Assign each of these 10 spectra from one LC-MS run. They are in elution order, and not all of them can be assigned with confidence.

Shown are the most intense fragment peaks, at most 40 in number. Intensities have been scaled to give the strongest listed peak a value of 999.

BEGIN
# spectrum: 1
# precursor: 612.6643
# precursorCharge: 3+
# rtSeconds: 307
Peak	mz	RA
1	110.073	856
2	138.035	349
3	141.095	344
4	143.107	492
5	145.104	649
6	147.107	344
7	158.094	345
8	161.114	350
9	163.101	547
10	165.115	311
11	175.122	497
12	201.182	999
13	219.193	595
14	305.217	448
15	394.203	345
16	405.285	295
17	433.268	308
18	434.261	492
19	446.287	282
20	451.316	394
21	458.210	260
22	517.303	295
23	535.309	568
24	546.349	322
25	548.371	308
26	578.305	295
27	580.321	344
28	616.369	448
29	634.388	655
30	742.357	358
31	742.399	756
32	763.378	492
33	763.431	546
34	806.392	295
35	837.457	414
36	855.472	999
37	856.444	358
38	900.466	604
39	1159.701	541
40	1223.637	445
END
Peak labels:
mz,ion
110.073,imm H
434.261,b1
451.316,y1
535.309,b2
548.371,y2
616.369,b3-H2O
837.457,y5
900.466,b5
Call: [iTRAQ8plex]-ETVEHVSDSPK[iTRAQ8plex], likely, 80%

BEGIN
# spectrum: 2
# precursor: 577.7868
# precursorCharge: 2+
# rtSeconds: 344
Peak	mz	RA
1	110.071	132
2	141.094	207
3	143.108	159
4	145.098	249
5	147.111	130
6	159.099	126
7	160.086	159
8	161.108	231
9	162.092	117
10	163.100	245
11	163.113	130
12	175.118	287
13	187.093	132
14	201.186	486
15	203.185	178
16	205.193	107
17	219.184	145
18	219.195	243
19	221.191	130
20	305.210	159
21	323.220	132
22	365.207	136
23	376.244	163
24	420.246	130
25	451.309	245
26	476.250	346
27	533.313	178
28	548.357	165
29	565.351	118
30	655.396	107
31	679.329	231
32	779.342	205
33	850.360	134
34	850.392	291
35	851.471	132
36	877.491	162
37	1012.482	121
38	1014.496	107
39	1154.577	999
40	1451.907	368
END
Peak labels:
mz,ion
175.118,y1
305.210,intact tag
376.244,b1
476.250,y4
679.329,b4
779.342,y7
1154.577,p
Call: [iTRAQ8plex]-AMGDVSDR, long shot, 25%

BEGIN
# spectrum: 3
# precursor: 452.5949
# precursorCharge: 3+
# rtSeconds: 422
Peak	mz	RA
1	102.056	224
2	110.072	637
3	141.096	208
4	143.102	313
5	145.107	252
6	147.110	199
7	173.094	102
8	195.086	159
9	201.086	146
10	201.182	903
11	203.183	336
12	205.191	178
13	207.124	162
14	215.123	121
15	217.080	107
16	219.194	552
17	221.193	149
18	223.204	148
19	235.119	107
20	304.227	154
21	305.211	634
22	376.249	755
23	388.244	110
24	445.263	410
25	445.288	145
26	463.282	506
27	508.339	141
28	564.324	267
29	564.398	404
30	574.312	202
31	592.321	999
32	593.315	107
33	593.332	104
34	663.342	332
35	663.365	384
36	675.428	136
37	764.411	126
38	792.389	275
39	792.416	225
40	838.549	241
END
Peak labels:
mz,ion
102.056,imm E
305.211,intact tag
376.249,b1
564.324,a3
564.398,y2
574.312,b3-H2O
592.321,b3
663.365,b4
675.428,y3-H2O
764.411,a5
792.416,b5
Call: [iTRAQ8plex]-AESAELK[iTRAQ8plex], toss-up, 50%

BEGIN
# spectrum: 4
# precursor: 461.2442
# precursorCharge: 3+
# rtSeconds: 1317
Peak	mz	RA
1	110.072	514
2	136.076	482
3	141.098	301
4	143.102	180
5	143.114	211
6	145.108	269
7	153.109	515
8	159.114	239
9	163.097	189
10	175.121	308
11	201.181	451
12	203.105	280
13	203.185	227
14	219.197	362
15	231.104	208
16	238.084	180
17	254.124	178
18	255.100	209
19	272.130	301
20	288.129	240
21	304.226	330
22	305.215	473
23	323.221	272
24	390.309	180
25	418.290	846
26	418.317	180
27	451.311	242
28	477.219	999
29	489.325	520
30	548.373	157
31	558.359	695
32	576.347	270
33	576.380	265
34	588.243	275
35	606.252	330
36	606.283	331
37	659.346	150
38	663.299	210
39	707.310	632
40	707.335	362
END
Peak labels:
mz,ion
175.121,y1
272.130,y2-NH3
390.309,a1
418.290,b1
477.219,y4
489.325,b2
548.373,a3
558.359,b3-H2O
588.243,y5-H2O
606.252,y5
707.310,y6
Call: [iTRAQ8plex]-LASVTEGMNR, likely, 70%

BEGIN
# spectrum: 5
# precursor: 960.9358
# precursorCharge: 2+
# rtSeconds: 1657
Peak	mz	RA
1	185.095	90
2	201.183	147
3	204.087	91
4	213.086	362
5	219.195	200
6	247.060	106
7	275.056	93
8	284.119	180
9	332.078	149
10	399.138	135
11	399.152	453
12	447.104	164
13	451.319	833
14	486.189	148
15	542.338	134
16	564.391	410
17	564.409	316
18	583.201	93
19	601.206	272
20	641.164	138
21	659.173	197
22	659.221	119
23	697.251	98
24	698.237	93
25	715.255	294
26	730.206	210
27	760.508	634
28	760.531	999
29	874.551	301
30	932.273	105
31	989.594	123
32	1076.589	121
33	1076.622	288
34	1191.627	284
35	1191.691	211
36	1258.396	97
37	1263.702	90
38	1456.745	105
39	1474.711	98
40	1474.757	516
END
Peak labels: none made
Call: not identified

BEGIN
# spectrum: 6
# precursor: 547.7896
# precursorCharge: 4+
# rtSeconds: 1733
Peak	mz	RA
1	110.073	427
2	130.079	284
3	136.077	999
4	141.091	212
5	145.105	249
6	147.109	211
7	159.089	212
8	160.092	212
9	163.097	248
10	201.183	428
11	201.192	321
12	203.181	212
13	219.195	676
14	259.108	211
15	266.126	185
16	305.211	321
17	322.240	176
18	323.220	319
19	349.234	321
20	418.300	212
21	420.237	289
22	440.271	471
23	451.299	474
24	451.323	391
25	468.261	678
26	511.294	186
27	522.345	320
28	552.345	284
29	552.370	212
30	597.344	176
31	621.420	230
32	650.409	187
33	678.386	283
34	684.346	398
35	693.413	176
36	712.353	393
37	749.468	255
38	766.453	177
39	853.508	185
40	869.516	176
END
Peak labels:
mz,ion
110.073,imm H
136.077,imm Y
159.089,imm W
305.211,intact tag
420.237,b1
451.323,y1
522.345,y2
621.420,y3
684.346,a3
712.353,b3
749.468,y4
869.516,y5-NH3
Call: [iTRAQ8plex]-DEYYAWGLHQVAK[iTRAQ8plex], likely, 70%

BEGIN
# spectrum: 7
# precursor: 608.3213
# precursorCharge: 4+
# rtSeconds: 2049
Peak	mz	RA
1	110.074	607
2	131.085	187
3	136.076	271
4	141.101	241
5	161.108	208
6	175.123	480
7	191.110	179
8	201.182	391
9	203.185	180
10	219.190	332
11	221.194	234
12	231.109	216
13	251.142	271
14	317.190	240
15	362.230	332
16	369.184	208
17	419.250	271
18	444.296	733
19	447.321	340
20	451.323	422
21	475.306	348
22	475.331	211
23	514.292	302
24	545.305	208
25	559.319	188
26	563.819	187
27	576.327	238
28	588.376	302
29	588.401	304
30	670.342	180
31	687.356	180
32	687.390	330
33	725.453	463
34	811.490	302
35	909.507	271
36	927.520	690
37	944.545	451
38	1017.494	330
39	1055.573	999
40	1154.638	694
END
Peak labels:
mz,ion
110.074,imm H
362.230,b1
444.296,y4
447.321,a2
559.319,y5
588.401,b3
670.342,y6-NH3
687.390,y6
725.453,b4
909.507,b6-H2O
927.520,b6
1055.573,b7
1154.638,b8
Call: [iTRAQ8plex]-GLLHSDQVLFNGGTQDGLVR, very likely, 90%
Monoisotopic mass: 2429.2970 Da | Share of listed intensity explained: 45% | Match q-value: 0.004

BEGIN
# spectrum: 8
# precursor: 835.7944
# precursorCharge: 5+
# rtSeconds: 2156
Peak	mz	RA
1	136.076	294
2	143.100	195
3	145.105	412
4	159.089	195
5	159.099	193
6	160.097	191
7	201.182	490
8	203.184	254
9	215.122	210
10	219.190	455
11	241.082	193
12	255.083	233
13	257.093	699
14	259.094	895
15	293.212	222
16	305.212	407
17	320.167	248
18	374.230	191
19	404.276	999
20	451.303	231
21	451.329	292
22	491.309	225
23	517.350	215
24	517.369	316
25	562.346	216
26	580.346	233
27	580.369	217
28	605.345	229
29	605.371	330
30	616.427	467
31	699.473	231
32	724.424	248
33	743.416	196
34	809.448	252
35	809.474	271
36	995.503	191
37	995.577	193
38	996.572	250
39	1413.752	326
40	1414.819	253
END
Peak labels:
mz,ion
136.076,imm Y
159.089,imm W
305.212,intact tag
491.309,b2
562.346,y2-H2O
580.369,y2
605.345,b4
743.416,y3
809.448,b6
995.503,b7
Call: [iTRAQ8plex]-SVGGFGWGGEEEEDEAK[iTRAQ8plex]EEAEVEEDEYEK[iTRAQ8plex], toss-up, 60%

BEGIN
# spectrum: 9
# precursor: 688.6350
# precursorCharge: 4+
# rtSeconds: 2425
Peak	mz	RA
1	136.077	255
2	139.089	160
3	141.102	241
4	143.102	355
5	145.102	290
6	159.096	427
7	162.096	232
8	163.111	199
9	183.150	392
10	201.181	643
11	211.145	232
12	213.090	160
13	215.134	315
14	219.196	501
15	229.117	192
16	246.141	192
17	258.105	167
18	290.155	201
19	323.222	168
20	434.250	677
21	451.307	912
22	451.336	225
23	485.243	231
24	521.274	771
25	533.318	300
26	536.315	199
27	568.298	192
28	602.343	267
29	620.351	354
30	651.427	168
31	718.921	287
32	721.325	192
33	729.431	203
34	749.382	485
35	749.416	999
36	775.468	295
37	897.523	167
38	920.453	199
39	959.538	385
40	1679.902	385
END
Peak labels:
mz,ion
136.077,imm Y
434.250,b1
451.307,y1
521.274,b2
602.343,b3-H2O
620.351,b3
651.427,y3
749.382,b4
959.538,b6
1679.902,y12
Call: [iTRAQ8plex]-ESVEPLLEDYRPPGITSLK[iTRAQ8plex], very likely, 90%
Monoisotopic mass: 2750.5316 Da | Share of listed intensity explained: 35% | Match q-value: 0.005

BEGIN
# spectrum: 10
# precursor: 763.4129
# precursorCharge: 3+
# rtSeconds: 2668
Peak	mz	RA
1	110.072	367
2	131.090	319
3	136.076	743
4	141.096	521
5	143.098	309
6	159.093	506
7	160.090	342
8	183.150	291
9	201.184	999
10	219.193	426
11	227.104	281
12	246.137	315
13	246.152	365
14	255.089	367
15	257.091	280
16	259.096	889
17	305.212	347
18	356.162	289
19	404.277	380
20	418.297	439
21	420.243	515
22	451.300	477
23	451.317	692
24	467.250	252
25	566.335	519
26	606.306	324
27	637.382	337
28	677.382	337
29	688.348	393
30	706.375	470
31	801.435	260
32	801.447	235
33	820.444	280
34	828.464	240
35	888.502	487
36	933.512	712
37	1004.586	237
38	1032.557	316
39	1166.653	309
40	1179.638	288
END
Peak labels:
mz,ion
305.212,intact tag
418.297,b1
451.317,y1
566.335,y2
637.382,y3
888.502,b6
1179.638,b9
Call: [iTRAQ8plex]-LANLGDFGSPEFVADK[iTRAQ8plex], very likely, 85%
Monoisotopic mass: 2287.2310 Da | Share of listed intensity explained: 19% | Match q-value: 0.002

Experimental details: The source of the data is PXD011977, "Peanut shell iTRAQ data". Species of origin: Arachis hypogaea. iTRAQ-labelled peptides pooled, fractionated by high-pH (pH 9.8) reversed-phase HPLC on a Prominence system, fractions analysed on a TripleTOF 5600. Sample conditions: run type: fraction series; material: shell; extract: high-pH reversed-phase peptide fraction; itraq channels: mixed treatment conditions. Peptides were generated by digestion with trypsin. Acquisition instrument: TripleTOF 5600.